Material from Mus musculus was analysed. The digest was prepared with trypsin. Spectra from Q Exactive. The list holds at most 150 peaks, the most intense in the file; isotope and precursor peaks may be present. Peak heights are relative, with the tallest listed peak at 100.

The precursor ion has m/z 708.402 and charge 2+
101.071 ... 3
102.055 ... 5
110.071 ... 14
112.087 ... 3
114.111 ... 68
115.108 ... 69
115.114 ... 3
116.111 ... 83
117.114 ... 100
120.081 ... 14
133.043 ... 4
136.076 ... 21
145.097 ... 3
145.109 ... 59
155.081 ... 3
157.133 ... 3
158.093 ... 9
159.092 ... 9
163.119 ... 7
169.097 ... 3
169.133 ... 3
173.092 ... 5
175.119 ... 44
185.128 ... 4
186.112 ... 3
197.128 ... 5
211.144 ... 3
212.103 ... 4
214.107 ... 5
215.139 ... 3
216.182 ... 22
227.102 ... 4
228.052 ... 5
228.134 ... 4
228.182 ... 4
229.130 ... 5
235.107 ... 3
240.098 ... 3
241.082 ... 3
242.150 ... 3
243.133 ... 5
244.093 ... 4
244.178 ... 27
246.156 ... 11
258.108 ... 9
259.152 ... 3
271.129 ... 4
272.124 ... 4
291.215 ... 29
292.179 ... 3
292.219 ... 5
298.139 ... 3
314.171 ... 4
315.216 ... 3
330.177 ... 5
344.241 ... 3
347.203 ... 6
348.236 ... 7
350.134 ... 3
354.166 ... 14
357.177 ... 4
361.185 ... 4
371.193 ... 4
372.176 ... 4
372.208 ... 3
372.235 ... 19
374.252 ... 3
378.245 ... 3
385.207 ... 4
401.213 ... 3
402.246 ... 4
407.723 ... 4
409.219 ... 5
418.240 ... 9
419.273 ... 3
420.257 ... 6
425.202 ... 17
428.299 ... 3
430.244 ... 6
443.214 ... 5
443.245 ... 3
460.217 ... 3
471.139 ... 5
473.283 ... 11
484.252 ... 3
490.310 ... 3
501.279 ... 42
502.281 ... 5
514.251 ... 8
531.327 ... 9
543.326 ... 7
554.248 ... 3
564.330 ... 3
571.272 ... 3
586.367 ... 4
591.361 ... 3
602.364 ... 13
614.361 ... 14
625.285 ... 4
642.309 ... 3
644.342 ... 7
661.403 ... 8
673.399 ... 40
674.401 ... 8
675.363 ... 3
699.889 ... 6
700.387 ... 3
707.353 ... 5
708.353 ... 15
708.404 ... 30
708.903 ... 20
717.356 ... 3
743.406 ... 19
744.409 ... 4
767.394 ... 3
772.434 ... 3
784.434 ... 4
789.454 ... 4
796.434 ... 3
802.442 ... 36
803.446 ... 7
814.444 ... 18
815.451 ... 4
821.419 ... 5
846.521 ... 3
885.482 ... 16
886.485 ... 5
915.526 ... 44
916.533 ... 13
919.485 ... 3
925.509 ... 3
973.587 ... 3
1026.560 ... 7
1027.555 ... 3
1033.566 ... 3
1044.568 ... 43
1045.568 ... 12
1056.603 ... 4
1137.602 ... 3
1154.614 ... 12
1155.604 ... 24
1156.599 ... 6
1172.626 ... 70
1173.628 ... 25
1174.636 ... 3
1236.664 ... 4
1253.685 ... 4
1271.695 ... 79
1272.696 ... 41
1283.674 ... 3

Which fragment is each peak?
175.119 is y1 +R | 246.156 is y2 +A | 347.203 is y3 +T | 418.240 is y4 +A | 531.327 is y5 +L | 602.364 is y6 +A | 673.399 is y7 +A | 802.442 is y8 +E | 915.526 is y9 +L | 1044.568 is y10 +E | 1172.626 is y11 +Q | 244.178 is b1 +(itraq4)-V | 372.235 is b2 +Q | 501.279 is b3 +E | 614.361 is b4 +L | 743.406 is b5 +E | 814.444 is b6 +A | 885.482 is b7 +A | 158.093 is y1-NH3 | 229.130 is y2-NH3 | 330.177 is y3-NH3 | 401.213 is y4-NH3 | 784.434 is y8-H2O | 1026.560 is y10-H2O | 1154.614 is y11-H2O | 1155.604 is y11-NH3 | 484.252 is b3-NH3 | 796.434 is b6-H2O | 216.182 is a1 | 344.241 is a2 | 473.283 is a3 | 586.367 is a4 | 699.889 is p-NH3²⁺ | 708.404 is p²⁺ | 145.097 is int. AT-CO | 155.081 is int. AT-H2O | 157.133 is int. AL-CO | 173.092 is int. AT | 185.128 is int. AL | 215.139 is int. EL-CO | 240.098 is int. QE-H2O | 243.133 is int. EL | 258.108 is int. QE | 272.124 is int. EAA | 314.171 is int. LEA | 354.166 is int. ELE-H2O | 371.193 is int. QEL | 372.176 is int. ELE | 385.207 is int. LEAA | 443.214 is int. ELEA | 101.071 is Imm-Q | 102.055 is Imm-E | 112.087 is Imm-R-NH3 | 145.109 is intact tag | 114.111 is reporter ion | 115.108 is reporter ion | 115.114 is reporter ion | 116.111 is reporter ion | 117.114 is reporter ion | 502.281 is b3 iso1 | 674.401 is y7 iso1 | 700.387 is p-NH3²⁺ iso1 | 708.903 is p²⁺ iso1 | 744.409 is b5 iso1 | 803.446 is y8 iso1 | 815.451 is b6 iso1 | 886.485 is b7 iso1 | 916.533 is y9 iso1 | 1027.555 is y10-H2O iso1 | 1045.568 is y10 iso1 | 1156.599 is y11-NH3 iso1 | 1173.628 is y11 iso1 | 1174.636 is y11 iso2

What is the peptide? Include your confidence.
(itraq4)-VQELEAALATAR
Reliability: confident, 99%

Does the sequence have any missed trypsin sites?
Zero missed sites.

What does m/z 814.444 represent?
At m/z 814.444 the ion is b6, which denotes the first 6 residues (VQELEA), charge 1+.